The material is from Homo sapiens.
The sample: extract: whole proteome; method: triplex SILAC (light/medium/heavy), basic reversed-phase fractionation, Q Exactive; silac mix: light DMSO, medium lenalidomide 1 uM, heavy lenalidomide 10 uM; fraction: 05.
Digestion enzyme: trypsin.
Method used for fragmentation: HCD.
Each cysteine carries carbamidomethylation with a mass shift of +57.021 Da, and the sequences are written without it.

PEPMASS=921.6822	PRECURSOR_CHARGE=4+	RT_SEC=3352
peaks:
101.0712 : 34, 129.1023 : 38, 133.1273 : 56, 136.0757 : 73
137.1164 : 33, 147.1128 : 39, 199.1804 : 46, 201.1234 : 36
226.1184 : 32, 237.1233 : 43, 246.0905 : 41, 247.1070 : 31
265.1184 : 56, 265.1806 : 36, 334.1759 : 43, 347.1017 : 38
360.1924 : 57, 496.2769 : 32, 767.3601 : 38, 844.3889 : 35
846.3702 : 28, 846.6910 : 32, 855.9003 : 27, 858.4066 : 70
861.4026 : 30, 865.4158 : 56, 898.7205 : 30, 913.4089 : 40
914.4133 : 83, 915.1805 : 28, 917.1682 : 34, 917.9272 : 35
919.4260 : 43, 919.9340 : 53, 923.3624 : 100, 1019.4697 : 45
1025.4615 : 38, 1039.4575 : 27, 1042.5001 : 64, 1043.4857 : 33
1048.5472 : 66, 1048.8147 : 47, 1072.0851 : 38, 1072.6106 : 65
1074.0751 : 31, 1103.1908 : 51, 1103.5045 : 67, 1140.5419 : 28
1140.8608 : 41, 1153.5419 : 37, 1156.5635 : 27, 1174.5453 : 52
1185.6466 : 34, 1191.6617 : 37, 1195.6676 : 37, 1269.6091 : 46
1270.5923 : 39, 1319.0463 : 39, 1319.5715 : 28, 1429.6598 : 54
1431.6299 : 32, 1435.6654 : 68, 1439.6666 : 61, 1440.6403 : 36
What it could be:
1. YTIYSPKDGQPCMDHDRQTGEGVGPQEYTLLK 0.60
Precursor neutral mass: 3682.700 Da
Fragment matches:
147.1128  y1 +K
496.2769  y8^2
1048.5472  y9 +G
844.3889  y22^3
1019.4697  y27^3
1140.5419  y30^3 +IYS
265.1184  b2 +YT
1153.5419  b10
846.3702  b22^3
129.1023  y1-H2O
247.1070  b2-H2O
360.1924  b3-H2O
237.1233  a2
917.1682  p-H2O^4
101.0712  Imm-Q
136.0757  Imm-Y